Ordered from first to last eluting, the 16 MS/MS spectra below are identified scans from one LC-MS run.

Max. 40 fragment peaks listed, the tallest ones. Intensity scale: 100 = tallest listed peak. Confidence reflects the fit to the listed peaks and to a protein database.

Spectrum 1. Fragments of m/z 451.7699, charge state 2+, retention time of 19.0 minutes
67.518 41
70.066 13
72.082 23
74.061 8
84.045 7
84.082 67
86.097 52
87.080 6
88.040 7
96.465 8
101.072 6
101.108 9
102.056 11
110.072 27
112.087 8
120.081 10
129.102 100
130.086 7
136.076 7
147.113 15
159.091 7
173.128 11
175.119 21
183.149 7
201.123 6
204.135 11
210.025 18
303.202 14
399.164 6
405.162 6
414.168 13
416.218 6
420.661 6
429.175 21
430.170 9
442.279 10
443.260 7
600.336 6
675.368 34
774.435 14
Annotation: 147.113 [y1]; 204.135 [y2]; 303.202 [y3]; 675.368 [y7]; 774.435 [y8]; 600.336 [b6]; 129.102 [y1-H2O]; 130.086 [y1-NH3]; 101.108 [a1]; 443.260 [precursor-NH3(2+)]; 72.082 [Imm-V]; 84.082 [Imm-K-NH3]; 88.040 [Imm-D]
Likeliest peptide: KVAVSDVGK (99%)
Molecular formula: C39H71N11O13
Monoisotopic mass: 901.5233 Da
Error: +2.2 ppm
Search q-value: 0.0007

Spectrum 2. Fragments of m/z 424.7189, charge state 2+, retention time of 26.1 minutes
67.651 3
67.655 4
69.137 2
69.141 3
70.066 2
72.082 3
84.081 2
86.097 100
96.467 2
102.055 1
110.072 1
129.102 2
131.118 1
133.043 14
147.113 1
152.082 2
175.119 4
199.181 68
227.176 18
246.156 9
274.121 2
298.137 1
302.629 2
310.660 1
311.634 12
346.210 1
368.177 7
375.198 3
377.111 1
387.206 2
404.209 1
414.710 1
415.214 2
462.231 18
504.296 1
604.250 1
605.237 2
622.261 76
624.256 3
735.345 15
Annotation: 175.119 [y1]; 246.156 [y2]; 375.198 [y3]; 462.231 [y4]; 622.261 [y5]; 311.634 [y5(2+)]; 735.345 [y6]; 368.177 [y6(2+)]; 227.176 [b2]; 387.206 [b3]; 604.250 [y5-H2O]; 605.237 [y5-NH3]; 302.629 [y5-H2O(2+)]; 199.181 [a2]; 274.121 [int(LC[+57.0215])]; 377.111 [int(C[+57.0215]SE)]; 86.097 [Imm-L/I]; 102.055 [Imm-E]; 133.043 [Imm-C(cam)]
Likeliest peptide: LLC[+57.0215]SEAR (99%)
Molecular formula: C34H61N11O12S
Monoisotopic mass: 847.4222 Da
Error: +1.2 ppm
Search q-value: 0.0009

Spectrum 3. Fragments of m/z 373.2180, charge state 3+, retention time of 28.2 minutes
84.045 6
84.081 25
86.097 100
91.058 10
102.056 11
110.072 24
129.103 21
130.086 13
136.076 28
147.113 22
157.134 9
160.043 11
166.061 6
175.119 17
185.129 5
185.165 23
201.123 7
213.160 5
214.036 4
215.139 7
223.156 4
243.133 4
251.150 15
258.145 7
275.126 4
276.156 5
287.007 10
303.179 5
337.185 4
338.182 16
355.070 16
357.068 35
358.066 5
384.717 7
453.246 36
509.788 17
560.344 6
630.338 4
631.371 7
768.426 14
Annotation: 147.113 [y1]; 276.156 [y2]; 631.371 [y5]; 768.426 [y6]; 384.717 [y6(2+)]; 453.246 [y7(2+)]; 509.788 [y8(2+)]; 213.160 [b2]; 129.103 [y1-H2O]; 130.086 [y1-NH3]; 258.145 [y2-H2O]; 185.165 [a2]; 215.139 [int(EL-CO)]; 223.156 [int(LH-CO)]; 243.133 [int(EL)]; 251.150 [int(LH)]; 275.126 [int(HH)]; 84.045 [Imm-E-H2O]; 84.081 [Imm-K-NH3]; 86.097 [Imm-L/I]; 102.056 [Imm-E]; 110.072 [Imm-H]
Likeliest peptide: VLHHELLEK (99%)
Molecular formula: C51H84N14O14
Monoisotopic mass: 1116.6291 Da
Error: +2.7 ppm
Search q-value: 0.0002

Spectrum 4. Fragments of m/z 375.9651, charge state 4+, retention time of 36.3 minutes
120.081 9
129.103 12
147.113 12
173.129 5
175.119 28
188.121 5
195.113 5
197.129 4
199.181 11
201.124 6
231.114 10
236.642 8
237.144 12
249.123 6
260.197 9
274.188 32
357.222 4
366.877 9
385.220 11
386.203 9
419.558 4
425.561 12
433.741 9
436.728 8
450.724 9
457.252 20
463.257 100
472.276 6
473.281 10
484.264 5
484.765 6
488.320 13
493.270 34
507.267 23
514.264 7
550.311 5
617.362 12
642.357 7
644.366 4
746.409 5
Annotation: 175.119 [y1]; 274.188 [y2]; 188.121 [y3(2+)]; 488.320 [y4]; 617.362 [y5]; 746.409 [y6]; 425.561 [y10(3+)]; 463.257 [y11(3+)]; 507.267 [b8(2+)]; 357.222 [y3-H2O]; 493.270 [y8-H2O(2+)]; 433.741 [b7-H2O(2+)]; 199.181 [a2]; 173.129 [int(TV-CO)]; 201.124 [int(TV)]; 385.220 [int(IRD)]; 514.264 [int(IRDE)]
Likeliest peptide: IIRDEKEEITVR (99%)
Molecular formula: C64H113N19O22
Monoisotopic mass: 1499.8308 Da
Error: +0.4 ppm
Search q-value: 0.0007

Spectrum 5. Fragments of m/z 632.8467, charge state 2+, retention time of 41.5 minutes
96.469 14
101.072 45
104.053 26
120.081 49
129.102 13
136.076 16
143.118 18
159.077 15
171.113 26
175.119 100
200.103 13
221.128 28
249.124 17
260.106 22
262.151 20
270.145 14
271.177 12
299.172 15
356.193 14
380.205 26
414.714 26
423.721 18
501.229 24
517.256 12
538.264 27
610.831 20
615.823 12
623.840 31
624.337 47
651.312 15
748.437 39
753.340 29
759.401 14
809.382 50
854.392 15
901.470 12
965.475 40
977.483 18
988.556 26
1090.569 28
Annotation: 175.119 [y1]; 748.437 [y6]; 260.106 [b2]; 517.256 [b4]; 977.483 [b8]; 1090.569 [b9]; 271.177 [y2-NH3]; 988.556 [y8-NH3]; 623.840 [precursor-H2O(2+)]; 624.337 [precursor-NH3(2+)]; 101.072 [Imm-Q]; 104.053 [Imm-M]; 136.076 [Imm-Y]
Likeliest peptide: MQTRPVTYIR (90%)
Molecular formula: C55H93N17O15S
Monoisotopic mass: 1263.6758 Da
Error: +2.4 ppm
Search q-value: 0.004

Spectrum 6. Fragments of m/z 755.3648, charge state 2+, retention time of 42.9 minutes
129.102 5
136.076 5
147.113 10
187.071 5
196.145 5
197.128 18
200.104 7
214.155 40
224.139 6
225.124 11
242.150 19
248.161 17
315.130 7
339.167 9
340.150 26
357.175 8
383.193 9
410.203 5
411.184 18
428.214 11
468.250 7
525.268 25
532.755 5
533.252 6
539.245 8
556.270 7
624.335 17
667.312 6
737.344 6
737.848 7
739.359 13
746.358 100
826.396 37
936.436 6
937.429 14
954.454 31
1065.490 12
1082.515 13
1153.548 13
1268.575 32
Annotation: 147.113 [y1]; 248.161 [y2]; 468.250 [y4]; 525.268 [y5]; 624.335 [y6]; 739.359 [y7]; 826.396 [y8]; 954.454 [y9]; 1082.515 [y10]; 1153.548 [y11]; 1268.575 [y12]; 242.150 [b2]; 357.175 [b3]; 428.214 [b4]; 556.270 [b5]; 129.102 [y1-H2O]; 936.436 [y9-H2O]; 937.429 [y9-NH3]; 1065.490 [y10-NH3]; 532.755 [y10-H2O(2+)]; 533.252 [y10-NH3(2+)]; 224.139 [b2-H2O]; 225.124 [b2-NH3]; 339.167 [b3-H2O]; 340.150 [b3-NH3]; 410.203 [b4-H2O]; 411.184 [b4-NH3]; 539.245 [b5-NH3]; 667.312 [b6-NH3]; 214.155 [a2]; 746.358 [precursor-H2O(2+)]; 187.071 [int(DA)]; 200.104 [int(AQ)]; 315.130 [int(DAQ)]; 136.076 [Imm-Y]
Likeliest peptide: QLDAQQSDVGGYTK (99%)
Molecular formula: C63H100N18O25
Monoisotopic mass: 1508.7107 Da
Error: +2.9 ppm
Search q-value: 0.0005

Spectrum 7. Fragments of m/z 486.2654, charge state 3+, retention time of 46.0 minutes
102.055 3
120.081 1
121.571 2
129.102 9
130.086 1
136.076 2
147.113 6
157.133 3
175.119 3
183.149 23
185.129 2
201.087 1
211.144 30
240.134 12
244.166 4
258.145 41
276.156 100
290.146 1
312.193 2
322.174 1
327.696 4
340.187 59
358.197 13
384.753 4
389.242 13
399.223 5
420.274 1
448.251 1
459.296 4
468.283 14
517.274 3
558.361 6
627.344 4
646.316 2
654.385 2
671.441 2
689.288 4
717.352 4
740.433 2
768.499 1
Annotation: 147.113 [y1]; 244.166 [y2]; 459.296 [y4]; 558.361 [y5]; 671.441 [y6]; 768.499 [y7]; 384.753 [y7(2+)]; 420.274 [y8(2+)]; 448.251 [y12(3+)]; 689.288 [b6]; 129.102 [y1-H2O]; 130.086 [y1-NH3]; 102.055 [Imm-E]; 136.076 [Imm-Y]
Likeliest peptide: NPNYEAPLVSKPK (90%)
Molecular formula: C66H105N17O20
Monoisotopic mass: 1455.7722 Da
Error: +1.5 ppm
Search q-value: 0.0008

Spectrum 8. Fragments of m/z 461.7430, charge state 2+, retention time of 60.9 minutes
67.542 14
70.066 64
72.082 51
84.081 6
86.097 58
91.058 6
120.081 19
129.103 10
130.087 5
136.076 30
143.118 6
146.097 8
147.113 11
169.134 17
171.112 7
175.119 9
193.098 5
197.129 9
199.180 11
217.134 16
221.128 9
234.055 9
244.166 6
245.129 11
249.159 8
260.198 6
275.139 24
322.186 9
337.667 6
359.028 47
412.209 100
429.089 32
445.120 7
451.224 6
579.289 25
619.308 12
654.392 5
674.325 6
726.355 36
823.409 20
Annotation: 175.119 [y1]; 322.186 [y2]; 451.224 [y3]; 579.289 [y4]; 726.355 [y5]; 823.409 [y6]; 412.209 [y6(2+)]; 197.129 [b2]; 169.134 [a2]; 217.134 [int(PF-CO)]; 245.129 [int(PF)]; 70.066 [Imm-P]; 72.082 [Imm-V]; 120.081 [Imm-F]
Likeliest peptide: VPFQEFR (99%)
Molecular formula: C44H63N11O11
Monoisotopic mass: 921.4709 Da
Error: +0.6 ppm
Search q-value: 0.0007

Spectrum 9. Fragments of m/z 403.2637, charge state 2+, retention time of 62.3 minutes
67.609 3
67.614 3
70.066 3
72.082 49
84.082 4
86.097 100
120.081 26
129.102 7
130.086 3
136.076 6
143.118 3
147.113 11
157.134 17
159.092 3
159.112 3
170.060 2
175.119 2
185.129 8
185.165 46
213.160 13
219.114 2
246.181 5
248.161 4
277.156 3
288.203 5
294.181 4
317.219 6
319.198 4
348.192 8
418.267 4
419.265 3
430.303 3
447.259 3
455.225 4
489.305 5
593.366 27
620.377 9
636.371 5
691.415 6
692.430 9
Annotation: 147.113 [y1]; 246.181 [y2]; 317.219 [y3]; 430.303 [y4]; 593.366 [y5]; 692.430 [y6]; 213.160 [b2]; 489.305 [b4]; 129.102 [y1-H2O]; 130.086 [y1-NH3]; 185.165 [a2]; 157.134 [int(LA-CO)]; 185.129 [int(LA)]; 277.156 [int(YL)]; 348.192 [int(YLA)]; 447.259 [int(VYLA)]; 72.082 [Imm-V]; 84.082 [Imm-K-NH3]; 86.097 [Imm-L/I]; 136.076 [Imm-Y]
Likeliest peptide: LVYLAVK (99%)
Molecular formula: C40H68N8O9
Monoisotopic mass: 804.5109 Da
Error: +2.4 ppm
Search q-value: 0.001

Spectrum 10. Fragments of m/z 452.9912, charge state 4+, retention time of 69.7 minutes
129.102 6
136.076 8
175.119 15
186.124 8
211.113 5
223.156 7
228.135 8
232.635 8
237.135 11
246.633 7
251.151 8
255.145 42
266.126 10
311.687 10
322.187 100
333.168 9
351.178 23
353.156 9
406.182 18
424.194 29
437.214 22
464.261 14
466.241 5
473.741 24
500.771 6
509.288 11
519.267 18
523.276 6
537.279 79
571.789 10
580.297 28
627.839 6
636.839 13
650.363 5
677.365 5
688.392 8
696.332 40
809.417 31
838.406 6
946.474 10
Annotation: 175.119 [y1]; 322.187 [y2]; 437.214 [y3]; 696.332 [y6]; 809.417 [y7]; 946.474 [y8]; 473.741 [y8(2+)]; 523.276 [y9(2+)]; 580.297 [y10(2+)]; 636.839 [y11(2+)]; 266.126 [b3]; 353.156 [b4]; 424.194 [b5]; 537.279 [b6]; 650.363 [b7]; 500.771 [b10(2+)]; 571.789 [y10-NH3(2+)]; 406.182 [b5-H2O]; 519.267 [b6-H2O]; 627.839 [b13-NH3(2+)]; 509.288 [a6]; 223.156 [int(HI-CO)]; 228.135 [int(IN)]; 237.135 [int(VH)]; 251.151 [int(HI)]; 351.178 [int(NVH)]; 464.261 [int(INVH)]
Likeliest peptide: AGHSALINVHIGTTDFR (99%)
Molecular formula: C79H125N25O24
Monoisotopic mass: 1807.9329 Da
Error: +1.5 ppm
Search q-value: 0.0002

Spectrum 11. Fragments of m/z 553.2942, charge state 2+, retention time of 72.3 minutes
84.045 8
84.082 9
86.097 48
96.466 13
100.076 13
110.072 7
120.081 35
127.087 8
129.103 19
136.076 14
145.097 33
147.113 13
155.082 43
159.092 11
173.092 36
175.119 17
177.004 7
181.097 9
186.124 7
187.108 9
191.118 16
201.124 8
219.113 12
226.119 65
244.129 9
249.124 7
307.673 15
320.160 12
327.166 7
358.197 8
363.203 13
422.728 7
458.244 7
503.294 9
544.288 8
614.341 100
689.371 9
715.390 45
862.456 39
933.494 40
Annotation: 175.119 [y1]; 614.341 [y5]; 307.673 [y5(2+)]; 715.390 [y6]; 358.197 [y6(2+)]; 862.456 [y7]; 933.494 [y8]; 173.092 [b2]; 244.129 [b3]; 422.728 [y7-H2O(2+)]; 458.244 [y8-H2O(2+)]; 155.082 [b2-H2O]; 226.119 [b3-H2O]; 145.097 [a2]; 544.288 [precursor-H2O(2+)]; 191.118 [int(AF-CO)]; 219.113 [int(AF)]; 249.124 [int(FT)]; 320.160 [int(TAF)]; 120.081 [Imm-F]; 159.092 [Imm-W]
Likeliest peptide: ATAFTPGWVR (99%)
Molecular formula: C52H76N14O13
Monoisotopic mass: 1104.5716 Da
Error: +2.0 ppm
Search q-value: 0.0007

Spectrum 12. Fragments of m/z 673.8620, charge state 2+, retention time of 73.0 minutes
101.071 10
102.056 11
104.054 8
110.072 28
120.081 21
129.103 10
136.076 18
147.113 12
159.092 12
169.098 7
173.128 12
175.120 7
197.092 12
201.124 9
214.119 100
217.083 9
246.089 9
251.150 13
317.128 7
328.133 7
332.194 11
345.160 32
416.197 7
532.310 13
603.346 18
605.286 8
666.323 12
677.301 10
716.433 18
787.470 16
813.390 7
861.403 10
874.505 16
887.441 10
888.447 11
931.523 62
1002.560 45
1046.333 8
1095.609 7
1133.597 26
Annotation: 147.113 [y1]; 332.194 [y3]; 532.310 [y5]; 603.346 [y6]; 716.433 [y7]; 787.470 [y8]; 874.505 [y9]; 931.523 [y10]; 1002.560 [y11]; 1133.597 [y12]; 214.119 [b2]; 345.160 [b3]; 416.197 [b4]; 129.103 [y1-H2O]; 197.092 [b2-NH3]; 328.133 [b3-NH3]; 173.128 [int(SL-CO)]; 201.124 [int(SL)]; 246.089 [int(NM)]; 317.128 [int(NMA)]; 101.071 [Imm-Q]; 104.054 [Imm-M]
Likeliest peptide: VNMAGSALASLGQK (99%)
Molecular formula: C56H99N17O19S
Monoisotopic mass: 1345.7024 Da
Error: +5.2 ppm
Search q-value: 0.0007

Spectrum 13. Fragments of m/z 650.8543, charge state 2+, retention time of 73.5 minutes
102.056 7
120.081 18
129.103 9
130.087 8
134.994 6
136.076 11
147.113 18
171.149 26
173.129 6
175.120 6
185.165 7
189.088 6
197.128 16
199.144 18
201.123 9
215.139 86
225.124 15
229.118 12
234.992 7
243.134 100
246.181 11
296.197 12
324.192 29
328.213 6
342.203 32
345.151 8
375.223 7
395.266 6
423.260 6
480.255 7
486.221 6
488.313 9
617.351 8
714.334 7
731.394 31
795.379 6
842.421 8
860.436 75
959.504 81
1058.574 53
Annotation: 147.113 [y1]; 246.181 [y2]; 375.223 [y3]; 488.313 [y4]; 617.351 [y5]; 731.394 [y6]; 860.436 [y7]; 959.504 [y8]; 480.255 [y8(2+)]; 1058.574 [y9]; 243.134 [b2]; 342.203 [b3]; 129.103 [y1-H2O]; 130.087 [y1-NH3]; 842.421 [y7-H2O]; 225.124 [b2-H2O]; 324.192 [b3-H2O]; 423.260 [b4-H2O]; 102.056 [a1]; 215.139 [a2]; 171.149 [int(VV-CO)]; 199.144 [int(VV)]; 201.123 [int(VE-CO)]; 229.118 [int(VE)]; 486.221 [int(ENEL)]
Likeliest peptide: ELVVENELEVK (99%)
Molecular formula: C57H97N13O21
Monoisotopic mass: 1299.6922 Da
Error: +1.4 ppm
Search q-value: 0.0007

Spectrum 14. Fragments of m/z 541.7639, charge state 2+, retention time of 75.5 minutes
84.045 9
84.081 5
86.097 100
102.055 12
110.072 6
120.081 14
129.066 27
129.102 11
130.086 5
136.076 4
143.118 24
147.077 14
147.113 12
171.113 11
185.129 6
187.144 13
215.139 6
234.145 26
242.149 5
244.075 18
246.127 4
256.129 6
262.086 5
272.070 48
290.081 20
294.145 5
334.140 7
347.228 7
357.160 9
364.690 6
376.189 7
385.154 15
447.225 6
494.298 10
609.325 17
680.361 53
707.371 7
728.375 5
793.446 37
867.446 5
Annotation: 147.113 [y1]; 234.145 [y2]; 347.228 [y3]; 494.298 [y4]; 609.325 [y5]; 680.361 [y6]; 793.446 [y7]; 290.081 [b2]; 129.102 [y1-H2O]; 130.086 [y1-NH3]; 272.070 [b2-H2O]; 385.154 [b3-H2O]; 102.055 [a1]; 262.086 [a2]; 185.129 [int(IA)]; 334.140 [int(ADF)]; 376.189 [int(DFI)]; 447.225 [int(IADF)]; 84.045 [Imm-E-H2O]; 84.081 [Imm-K-NH3]; 86.097 [Imm-L/I]; 120.081 [Imm-F]
Likeliest peptide: EC[+57.0215]IADFISK (99%)
Molecular formula: C47H75N11O16S
Monoisotopic mass: 1081.5114 Da
Error: +1.7 ppm
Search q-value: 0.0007

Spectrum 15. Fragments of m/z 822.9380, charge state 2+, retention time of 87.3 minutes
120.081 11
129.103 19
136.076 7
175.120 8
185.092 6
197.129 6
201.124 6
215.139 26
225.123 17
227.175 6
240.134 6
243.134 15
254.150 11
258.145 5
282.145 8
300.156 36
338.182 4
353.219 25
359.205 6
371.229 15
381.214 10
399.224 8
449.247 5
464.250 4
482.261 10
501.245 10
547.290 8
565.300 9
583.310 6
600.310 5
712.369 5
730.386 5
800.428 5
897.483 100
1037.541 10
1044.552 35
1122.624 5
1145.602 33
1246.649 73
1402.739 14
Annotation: 175.120 [y1]; 338.182 [y2]; 501.245 [y3]; 600.310 [y4]; 800.428 [y6]; 897.483 [y7]; 449.247 [y7(2+)]; 1044.552 [y8]; 1145.602 [y9]; 1246.649 [y10]; 1402.739 [y12]; 243.134 [b2]; 300.156 [b3]; 399.224 [b4]; 225.123 [b2-H2O]; 282.145 [b3-H2O]; 381.214 [b4-H2O]; 482.261 [b5-H2O]; 583.310 [b6-H2O]; 215.139 [a2]; 371.229 [a4]; 185.092 [int(PS)]; 201.124 [int(VT)]; 240.134 [int(GVT-H2O)]; 258.145 [int(GVT)]; 120.081 [Imm-F]; 136.076 [Imm-Y]
Likeliest peptide: ELGVTTFPSLVYYR (99%)
Molecular formula: C78H117N17O22
Monoisotopic mass: 1643.8559 Da
Error: +3.4 ppm
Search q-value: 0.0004

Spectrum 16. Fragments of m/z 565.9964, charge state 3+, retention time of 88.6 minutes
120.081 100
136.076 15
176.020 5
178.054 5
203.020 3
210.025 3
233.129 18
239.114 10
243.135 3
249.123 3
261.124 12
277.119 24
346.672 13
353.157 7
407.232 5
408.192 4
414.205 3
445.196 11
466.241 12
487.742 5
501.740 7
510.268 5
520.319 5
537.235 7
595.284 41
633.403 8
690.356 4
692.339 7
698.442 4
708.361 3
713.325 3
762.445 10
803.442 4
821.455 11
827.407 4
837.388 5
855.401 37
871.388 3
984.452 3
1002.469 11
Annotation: 407.232 [y3]; 520.319 [y4]; 633.403 [y5]; 762.445 [y6]; 510.268 [b5]; 708.361 [b7]; 821.455 [b8]; 698.442 [y6-CH4SO]; 690.356 [b7-H2O]; 803.442 [b8-H2O]
Likeliest peptide: ALSHTPTLIELLM[+15.9949]IK (90%)
Molecular formula: C77H134N18O22S
Monoisotopic mass: 1694.9641 Da
Error: +1.9 ppm
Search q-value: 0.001

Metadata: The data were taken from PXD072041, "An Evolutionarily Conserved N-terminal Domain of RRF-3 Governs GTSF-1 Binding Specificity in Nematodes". Species in the dataset: Caenorhabditis briggsae and Pristionchus pacificus. Sample conditions: material: whole animals (gravid adults); genotype: wild type; treatment: IgG control (rabbit IgG); time: adult; extract: immunoprecipitation. The proteins were cleaved with trypsin. Mass spectrometer: Q Exactive Plus. Fragmentation method: HCD.